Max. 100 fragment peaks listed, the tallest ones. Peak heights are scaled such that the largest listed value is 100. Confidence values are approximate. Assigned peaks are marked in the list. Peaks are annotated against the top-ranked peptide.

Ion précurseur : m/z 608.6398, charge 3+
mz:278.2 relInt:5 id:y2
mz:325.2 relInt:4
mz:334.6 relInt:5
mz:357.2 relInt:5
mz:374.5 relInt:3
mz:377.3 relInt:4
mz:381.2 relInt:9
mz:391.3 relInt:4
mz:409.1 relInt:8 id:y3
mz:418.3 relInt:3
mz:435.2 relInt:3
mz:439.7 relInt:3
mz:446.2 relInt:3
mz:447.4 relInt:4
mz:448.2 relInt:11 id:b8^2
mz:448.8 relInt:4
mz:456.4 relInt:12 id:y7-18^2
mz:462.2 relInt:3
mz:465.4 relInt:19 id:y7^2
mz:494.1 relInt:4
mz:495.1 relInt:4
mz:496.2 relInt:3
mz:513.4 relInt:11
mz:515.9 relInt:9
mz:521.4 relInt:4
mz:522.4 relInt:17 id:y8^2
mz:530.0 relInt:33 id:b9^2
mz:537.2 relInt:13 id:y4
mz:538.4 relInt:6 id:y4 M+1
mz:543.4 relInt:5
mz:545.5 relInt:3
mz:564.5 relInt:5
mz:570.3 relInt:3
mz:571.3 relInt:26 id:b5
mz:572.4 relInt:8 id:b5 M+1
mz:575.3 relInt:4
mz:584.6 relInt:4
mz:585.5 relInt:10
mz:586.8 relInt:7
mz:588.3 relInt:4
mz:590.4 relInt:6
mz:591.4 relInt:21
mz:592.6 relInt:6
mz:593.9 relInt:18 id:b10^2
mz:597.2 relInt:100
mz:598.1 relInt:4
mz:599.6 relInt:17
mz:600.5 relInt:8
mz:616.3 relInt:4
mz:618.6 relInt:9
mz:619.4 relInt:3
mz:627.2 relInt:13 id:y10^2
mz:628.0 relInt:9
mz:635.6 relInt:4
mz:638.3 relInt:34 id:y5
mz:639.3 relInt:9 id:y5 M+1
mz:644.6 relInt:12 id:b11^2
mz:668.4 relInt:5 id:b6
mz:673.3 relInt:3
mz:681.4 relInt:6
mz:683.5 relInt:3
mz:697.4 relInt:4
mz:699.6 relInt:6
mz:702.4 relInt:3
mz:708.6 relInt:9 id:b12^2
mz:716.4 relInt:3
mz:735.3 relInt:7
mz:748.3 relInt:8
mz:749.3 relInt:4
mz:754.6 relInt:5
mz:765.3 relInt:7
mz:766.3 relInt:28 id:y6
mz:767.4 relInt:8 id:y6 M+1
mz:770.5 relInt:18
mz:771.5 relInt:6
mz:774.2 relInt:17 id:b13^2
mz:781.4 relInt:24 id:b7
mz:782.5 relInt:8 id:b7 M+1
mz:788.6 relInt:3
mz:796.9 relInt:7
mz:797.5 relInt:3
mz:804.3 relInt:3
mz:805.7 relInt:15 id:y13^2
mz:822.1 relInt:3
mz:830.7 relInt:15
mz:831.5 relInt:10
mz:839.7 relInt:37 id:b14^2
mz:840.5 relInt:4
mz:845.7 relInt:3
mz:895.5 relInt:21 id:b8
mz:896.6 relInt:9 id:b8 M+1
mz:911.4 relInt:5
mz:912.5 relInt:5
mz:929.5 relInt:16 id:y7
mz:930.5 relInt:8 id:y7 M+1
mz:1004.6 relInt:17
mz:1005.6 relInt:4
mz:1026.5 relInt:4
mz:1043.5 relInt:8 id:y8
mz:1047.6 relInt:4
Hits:
  DVKDLPLNYQTQMMK (prob. 99%)
Mods: none
Formula: C79H130N20O25S2
Calculated mass: 1822.8957 Da
Bond coverage: 11 of 14
Stretches of unproven order: D1-V2, K3-L5

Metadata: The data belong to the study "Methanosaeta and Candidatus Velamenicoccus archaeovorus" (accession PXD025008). Conditions of this sample: run type: fraction series; organism: Methanosaeta and Candidatus Velamenicoccus archaeovorus (enrichment culture); material: cells; medium: methanogenic medium with limonene as carbon source; fraction: gel slice 10. The peptides come from proteins digested with trypsin. The fragmentation method was CID, and the measurements were made on LTQ Orbitrap Velos. MS2 resolution: low (0.5 m/z tolerance).